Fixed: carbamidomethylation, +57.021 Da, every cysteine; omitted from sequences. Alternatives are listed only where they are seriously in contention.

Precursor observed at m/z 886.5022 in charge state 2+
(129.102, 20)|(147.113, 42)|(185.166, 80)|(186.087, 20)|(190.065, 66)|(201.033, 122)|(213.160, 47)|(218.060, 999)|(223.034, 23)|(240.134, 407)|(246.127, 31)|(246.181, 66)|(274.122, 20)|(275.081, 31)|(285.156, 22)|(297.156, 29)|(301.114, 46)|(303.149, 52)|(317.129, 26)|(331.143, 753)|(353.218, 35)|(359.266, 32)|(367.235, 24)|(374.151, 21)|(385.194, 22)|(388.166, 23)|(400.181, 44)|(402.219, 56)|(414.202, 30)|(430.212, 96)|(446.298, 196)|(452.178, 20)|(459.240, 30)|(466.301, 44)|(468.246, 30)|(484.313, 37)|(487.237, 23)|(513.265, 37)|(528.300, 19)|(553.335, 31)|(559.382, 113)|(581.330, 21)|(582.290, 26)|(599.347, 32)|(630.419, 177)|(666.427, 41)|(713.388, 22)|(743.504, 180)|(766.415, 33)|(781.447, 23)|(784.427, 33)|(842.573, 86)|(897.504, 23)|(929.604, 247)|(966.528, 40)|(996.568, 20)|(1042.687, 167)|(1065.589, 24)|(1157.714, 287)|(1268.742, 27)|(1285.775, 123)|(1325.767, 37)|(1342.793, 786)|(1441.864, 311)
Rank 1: GCIVGQDLSVLALSIVK
P(correct): 0.99
Molecular formula: C78H138N20O24S
Calculated monoisotopic mass: 1770.9914 Da
Precursor mass error: -0.9 ppm
Backbone bonds with an ion: 15 of 16
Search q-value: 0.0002
Protein: 40S ribosomal protein S6 (BJF96_g298, A0A366NXJ3)
Organism: Verticillium dahliae
Observed mass: 1770.990 Da
Ion assignments:
y1 147.113
y2 246.181
y3 359.266
y4 446.298
y5 559.382
y6 630.419
y7 743.504
y8 842.573
y9 929.604
y10 1042.687
y11 1157.714
y12 1285.775
y13 1342.793
y14 1441.864
b2 218.060
b3 331.143
b4 430.212
b5 487.237
y1-H2O 129.102
y12-NH3 1268.742
y13-NH3 1325.767
a2 190.065
a3 303.149
a4 402.219
a5 459.240
int(IV-CO) 185.166
int(GQ) 186.087
int(IV) 213.160
int(CI-CO) 246.127
int(CI) 274.122
int(VGQ) 285.156
int(GQD) 301.114
int(VGQD) 400.181
int(GQDL) 414.202

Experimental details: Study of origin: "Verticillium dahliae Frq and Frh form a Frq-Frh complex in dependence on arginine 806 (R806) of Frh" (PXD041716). Species: Verticillium dahliae JR2. The study tests whether the clock proteins Frq and Frh of the plant pathogenic fungus Verticillium dahliae form a complex, and whether this depends on arginine 806 of Frh. GFP pull-downs from strains expressing Frh-GFP or Frh(R806H)-GFP were compared with a wild-type control carrying free GFP, in three biological replicates. Recorded for this sample: strain: JR2; material: mycelium; medium: simulated xylem medium; time: 2 days; extract: GFP pull-down eluate. Peptides were produced with trypsin as the protease. Data acquired on Q Exactive HF. The software merged each recognised isotope cluster into one peak at charge 1.